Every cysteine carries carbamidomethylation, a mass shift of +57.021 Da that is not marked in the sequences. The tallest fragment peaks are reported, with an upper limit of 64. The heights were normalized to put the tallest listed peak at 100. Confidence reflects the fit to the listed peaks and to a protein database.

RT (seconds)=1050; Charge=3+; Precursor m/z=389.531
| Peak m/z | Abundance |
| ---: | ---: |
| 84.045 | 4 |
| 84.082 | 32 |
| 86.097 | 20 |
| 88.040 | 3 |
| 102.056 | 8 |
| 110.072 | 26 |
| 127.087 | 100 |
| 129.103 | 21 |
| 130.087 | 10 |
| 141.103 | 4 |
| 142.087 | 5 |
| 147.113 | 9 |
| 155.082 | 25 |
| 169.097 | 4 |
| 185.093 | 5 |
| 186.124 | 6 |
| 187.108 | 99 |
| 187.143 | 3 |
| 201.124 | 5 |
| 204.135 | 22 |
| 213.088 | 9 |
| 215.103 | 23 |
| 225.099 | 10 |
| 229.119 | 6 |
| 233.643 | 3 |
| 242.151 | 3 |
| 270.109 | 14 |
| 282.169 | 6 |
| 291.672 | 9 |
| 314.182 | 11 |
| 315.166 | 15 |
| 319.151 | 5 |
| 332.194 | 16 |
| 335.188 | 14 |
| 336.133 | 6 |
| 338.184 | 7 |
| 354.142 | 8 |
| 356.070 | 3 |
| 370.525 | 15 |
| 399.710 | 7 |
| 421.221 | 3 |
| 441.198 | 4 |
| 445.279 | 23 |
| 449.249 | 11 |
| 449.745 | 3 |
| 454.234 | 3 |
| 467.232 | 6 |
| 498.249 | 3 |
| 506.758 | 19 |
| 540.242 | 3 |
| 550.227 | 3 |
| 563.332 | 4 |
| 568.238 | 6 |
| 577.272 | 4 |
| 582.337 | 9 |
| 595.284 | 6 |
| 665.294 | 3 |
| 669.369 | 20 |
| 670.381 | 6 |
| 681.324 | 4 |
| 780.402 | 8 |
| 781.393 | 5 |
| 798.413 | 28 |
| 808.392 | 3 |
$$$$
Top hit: GPDVESHIQGK
Posterior probability: 0.99
Formula: C49H79N15O18; Theoretical neutral mass: 1165.5728 Da; Cleavages seen: 10 of 10; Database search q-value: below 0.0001; Source protein: AB hydrolase-1 domain-containing protein (FUG_LOCUS103955, A0A2H3FI18); Position in protein: 173-183; Protein's organism: Gibberella zeae; Measured neutral mass: 1165.571 Da
Peak assignments: y1 147.113 | y2 204.135 | y3 332.194 | y4 445.279 | y5 582.337 | y5^2 291.672 | y6 669.369 | y6^2 335.188 | y7 798.413 | y7^2 399.710 | y9^2 506.758 | y10^3 370.525 | b2 155.082 | b3 270.109 | y1-H2O 129.103 | y1-NH3 130.087 | y2-H2O 186.124 | y2-NH3 187.108 | y3-H2O 314.182 | y3-NH3 315.166 | y7-H2O 780.402 | y7-NH3 781.393 | y9-NH3^2 498.249 | a2 127.087 | internal PD-CO 185.093 | internal VE-CO 201.124 | internal PD 213.088 | internal DV 215.103 | internal SH 225.099 | internal VE 229.119 | internal IQ 242.151 | internal ESH-H2O 336.133 | internal SHI 338.184 | internal ESH 354.142 | internal PDVE 441.198 | internal PDVESH 665.294 | Imm-E-H2O 84.045 | Imm-K-NH3 84.082 | Imm-L/I 86.097 | Imm-D 88.040 | Imm-E 102.056 | Imm-H 110.072

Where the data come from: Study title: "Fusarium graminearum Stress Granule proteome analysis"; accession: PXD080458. The sample was obtained from Fusarium graminearum. Stress granule-enriched fraction separated by SDS-PAGE; bands excised and trypsin digested; EASY-nLC-1000 with PepMap C18, 90 min gradient; Q Exactive, positive mode, data-dependent top-10 HCD. Recorded for this sample: extract: stress granule-enriched fraction. Peptides were generated by digestion with trypsin. Acquisition was done on Q Exactive.